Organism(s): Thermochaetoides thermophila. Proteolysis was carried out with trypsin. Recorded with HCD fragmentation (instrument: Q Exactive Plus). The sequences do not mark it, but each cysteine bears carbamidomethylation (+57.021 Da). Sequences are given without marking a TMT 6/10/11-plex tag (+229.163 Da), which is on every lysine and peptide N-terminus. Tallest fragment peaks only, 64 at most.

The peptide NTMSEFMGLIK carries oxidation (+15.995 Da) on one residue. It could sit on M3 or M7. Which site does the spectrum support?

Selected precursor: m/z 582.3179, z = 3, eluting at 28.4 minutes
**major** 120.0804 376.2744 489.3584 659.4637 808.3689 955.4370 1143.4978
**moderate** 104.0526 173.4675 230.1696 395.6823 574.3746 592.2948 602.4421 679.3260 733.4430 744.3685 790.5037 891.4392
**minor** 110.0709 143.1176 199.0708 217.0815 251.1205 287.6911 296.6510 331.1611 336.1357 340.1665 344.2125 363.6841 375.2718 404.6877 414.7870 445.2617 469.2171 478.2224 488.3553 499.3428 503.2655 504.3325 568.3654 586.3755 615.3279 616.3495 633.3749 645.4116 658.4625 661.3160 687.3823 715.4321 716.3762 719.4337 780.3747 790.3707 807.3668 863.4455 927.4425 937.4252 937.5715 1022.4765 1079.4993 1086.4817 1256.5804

M3 bears the modification, and the peptide is NTM[Oxidation]SEFMGLIK. Evidence: b3 at 592.2948, b5 at 808.3689 and b6 at 955.4370. Fits M3. Does not fit M7.

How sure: almost certain
Ions assigned: y1 = 376.2744, y2 = 489.3584, y3 = 602.4421, y4 = 659.4637, y5 = 790.5037, y6 = 937.5715, b1 = 344.2125, b2 = 445.2617, b3 = 592.2948, b4 = 679.3260, b5 = 808.3689, b6 = 955.4370, b7 = 1086.4817, b8 = 1143.4978, b9 = 1256.5804, b4-CH4SO = 615.3279, b4-H2O = 661.3160, b5-CH4SO = 744.3685, b6-CH4SO = 891.4392, b6-H2O = 937.4252, b7-CH4SO = 1022.4765, b8-CH4SO = 1079.4993, a5 = 780.3747, a6 = 927.4425, internal-SE-H2O = 199.0708, internal-SE = 217.0815, internal-FMG = 336.1357, imm. M = 104.0526, imm. F = 120.0804, cleaved tag = 230.1696
Further peaks fit a co-eluting peptide: GVLSFPPAVAPTK [z=3] - b3 = 499.3428, y3 = 574.3746, b4 = 586.3755, y4 = 645.4116, b5 = 733.4430